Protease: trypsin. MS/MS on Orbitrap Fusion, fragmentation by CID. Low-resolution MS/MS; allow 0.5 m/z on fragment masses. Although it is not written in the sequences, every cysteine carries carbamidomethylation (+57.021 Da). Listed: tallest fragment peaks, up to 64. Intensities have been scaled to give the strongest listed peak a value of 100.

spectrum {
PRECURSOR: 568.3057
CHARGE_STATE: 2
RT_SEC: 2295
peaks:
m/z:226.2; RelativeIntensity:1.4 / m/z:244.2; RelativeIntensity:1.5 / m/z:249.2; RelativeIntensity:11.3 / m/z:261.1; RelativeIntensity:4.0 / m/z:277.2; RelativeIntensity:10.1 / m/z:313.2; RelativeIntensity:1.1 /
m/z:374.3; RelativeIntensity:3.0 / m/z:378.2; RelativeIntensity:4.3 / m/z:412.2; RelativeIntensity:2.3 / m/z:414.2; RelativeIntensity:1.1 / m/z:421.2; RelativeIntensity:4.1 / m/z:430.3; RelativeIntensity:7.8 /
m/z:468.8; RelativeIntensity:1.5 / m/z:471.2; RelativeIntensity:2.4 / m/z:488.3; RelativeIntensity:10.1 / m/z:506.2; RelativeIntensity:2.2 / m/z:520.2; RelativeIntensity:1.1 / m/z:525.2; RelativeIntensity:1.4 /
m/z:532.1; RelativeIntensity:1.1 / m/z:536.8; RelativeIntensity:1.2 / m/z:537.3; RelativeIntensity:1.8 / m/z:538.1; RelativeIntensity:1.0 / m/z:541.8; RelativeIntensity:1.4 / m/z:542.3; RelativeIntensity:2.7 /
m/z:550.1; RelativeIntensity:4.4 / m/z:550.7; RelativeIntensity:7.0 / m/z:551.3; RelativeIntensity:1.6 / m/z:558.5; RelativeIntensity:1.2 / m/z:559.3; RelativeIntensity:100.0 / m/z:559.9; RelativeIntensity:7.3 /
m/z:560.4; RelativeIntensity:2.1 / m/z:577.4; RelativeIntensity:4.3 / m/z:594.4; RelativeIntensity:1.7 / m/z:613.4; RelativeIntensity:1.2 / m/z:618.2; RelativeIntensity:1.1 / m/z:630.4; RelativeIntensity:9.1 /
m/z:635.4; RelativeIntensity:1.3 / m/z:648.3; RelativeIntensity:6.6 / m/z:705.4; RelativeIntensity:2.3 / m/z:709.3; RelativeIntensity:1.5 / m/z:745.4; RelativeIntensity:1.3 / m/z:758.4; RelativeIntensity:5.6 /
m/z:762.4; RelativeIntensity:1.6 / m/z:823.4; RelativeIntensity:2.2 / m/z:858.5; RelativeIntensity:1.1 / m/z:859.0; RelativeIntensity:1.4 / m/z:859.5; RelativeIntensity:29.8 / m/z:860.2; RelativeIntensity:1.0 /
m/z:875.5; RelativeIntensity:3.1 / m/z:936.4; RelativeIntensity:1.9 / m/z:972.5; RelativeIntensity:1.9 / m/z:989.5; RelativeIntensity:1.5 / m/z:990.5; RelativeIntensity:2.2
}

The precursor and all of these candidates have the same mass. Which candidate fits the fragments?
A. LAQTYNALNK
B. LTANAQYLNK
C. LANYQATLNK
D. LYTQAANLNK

D, namely LYTQAANLNK. Number of matched b and y ions: 11 for A, 7 for B, 5 for C and 16 for D.

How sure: very high
Peak annotations: a2 at 249.2, y2 at 261.1, b2 at 277.2, y3 at 374.3, b3 at 378.2, y8-H2O²⁺ at 421.2, y8²⁺ at 430.3, y4-NH3 at 471.2, y4 or b4-H2O at 488.3, b4 at 506.2, y5-NH3 at 542.3, b5 at 577.4, y6 at 630.4, b6 at 648.3, y7 at 758.4, y8 at 859.5, b8 at 875.5